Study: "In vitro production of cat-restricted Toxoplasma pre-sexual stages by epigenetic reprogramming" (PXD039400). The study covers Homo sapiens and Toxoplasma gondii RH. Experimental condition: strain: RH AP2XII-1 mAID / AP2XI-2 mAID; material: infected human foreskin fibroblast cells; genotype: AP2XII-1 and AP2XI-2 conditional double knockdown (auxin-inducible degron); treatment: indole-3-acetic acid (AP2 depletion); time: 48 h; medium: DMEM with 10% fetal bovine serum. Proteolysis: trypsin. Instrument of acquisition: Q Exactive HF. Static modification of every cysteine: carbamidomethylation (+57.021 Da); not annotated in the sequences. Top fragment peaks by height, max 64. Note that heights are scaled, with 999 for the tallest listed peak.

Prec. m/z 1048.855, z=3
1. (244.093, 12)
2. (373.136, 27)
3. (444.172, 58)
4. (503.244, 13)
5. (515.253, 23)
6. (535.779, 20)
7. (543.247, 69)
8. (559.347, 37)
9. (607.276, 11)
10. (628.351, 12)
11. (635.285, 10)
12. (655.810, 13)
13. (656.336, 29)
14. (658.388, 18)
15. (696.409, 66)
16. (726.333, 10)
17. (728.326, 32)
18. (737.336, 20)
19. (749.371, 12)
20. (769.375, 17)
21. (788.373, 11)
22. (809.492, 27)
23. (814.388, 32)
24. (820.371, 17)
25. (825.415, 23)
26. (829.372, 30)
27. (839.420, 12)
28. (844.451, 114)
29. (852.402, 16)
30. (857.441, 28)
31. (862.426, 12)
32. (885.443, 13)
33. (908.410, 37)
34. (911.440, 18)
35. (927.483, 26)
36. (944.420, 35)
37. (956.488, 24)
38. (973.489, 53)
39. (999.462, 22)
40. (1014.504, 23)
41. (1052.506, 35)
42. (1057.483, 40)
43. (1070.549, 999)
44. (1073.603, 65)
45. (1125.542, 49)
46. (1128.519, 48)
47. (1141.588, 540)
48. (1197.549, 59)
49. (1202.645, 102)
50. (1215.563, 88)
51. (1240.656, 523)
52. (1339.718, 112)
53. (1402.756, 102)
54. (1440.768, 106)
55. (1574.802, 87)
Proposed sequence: NEEAVGQSELASLASSMTVVAPEGEALEVAR
Estimated probability: 99%
Mods: none | Intensity explained: 73% | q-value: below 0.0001 | Residues whose order the peaks leave open: N1-E2, G6-Q7, S8-L10, L13-M17, G24-E25, A26-R31
Fragment matches:
658.388 y6
844.451 y8
973.489 y9
1070.549 y10
535.779 y10²⁺
1141.588 y11
1240.656 y12
1339.718 y13
1440.768 y14
244.093 b2
373.136 b3
444.172 b4
543.247 b5
728.326 b7
1057.483 b10
1128.519 b11
1215.563 b12
956.488 y19-H2O²⁺
1197.549 b12-H2O